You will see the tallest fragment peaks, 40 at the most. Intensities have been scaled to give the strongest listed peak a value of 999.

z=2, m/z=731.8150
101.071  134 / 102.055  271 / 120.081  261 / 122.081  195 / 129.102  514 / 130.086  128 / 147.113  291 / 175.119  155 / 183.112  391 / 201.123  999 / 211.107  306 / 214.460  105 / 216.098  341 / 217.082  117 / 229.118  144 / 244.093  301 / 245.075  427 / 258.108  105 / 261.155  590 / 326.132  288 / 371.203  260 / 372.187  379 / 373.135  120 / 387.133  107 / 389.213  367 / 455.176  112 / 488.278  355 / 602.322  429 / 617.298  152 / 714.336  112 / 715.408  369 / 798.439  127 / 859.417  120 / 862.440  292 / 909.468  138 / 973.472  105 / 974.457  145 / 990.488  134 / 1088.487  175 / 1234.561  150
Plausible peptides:
#1 NEMNDELQENAR (high)
Modified residues: none
Molecular formula: C56H91N19O25S
Explained intensity: 18%
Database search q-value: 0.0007
Termini: one end was not made by the enzyme
Fragment ions:
101.071  134 <Imm-Q> / 102.055  271 <Imm-E> / 120.081  261 <?> / 122.081  195 <?> / 129.102  514 <?> / 130.086  128 <?> / 147.113  291 <?> / 175.119  155 <y1> / 183.112  391 <?> / 201.123  999 <?> / 211.107  306 <?> / 214.460  105 <?> / 216.098  341 <a2> / 217.082  117 <?> / 229.118  144 <?> / 244.093  301 <b2> / 245.075  427 <?> / 258.108  105 <?> / 261.155  590 <?> / 326.132  288 <?> / 371.203  260 <?> / 372.187  379 <?> / 373.135  120 <?> / 387.133  107 <?> / 389.213  367 <?> / 455.176  112 <?> / 488.278  355 <?> / 602.322  429 <?> / 617.298  152 <y5> / 714.336  112 <?> / 715.408  369 <?> / 798.439  127 <?> / 859.417  120 <y7> / 862.440  292 <?> / 909.468  138 <?> / 973.472  105 <?> / 974.457  145 <y8> / 990.488  134 <?> / 1088.487  175 <y9> / 1234.561  150 <?>

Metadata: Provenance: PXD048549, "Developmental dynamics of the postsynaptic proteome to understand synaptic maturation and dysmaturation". Species listed for the study: Callithrix jacchus and Mus musculus. Sample conditions: health: normal; time: adult; extract: postsynaptic density fraction. Enzyme: trypsin. The fragmentation method was HCD, and the measurements were made on Q Exactive HF-X.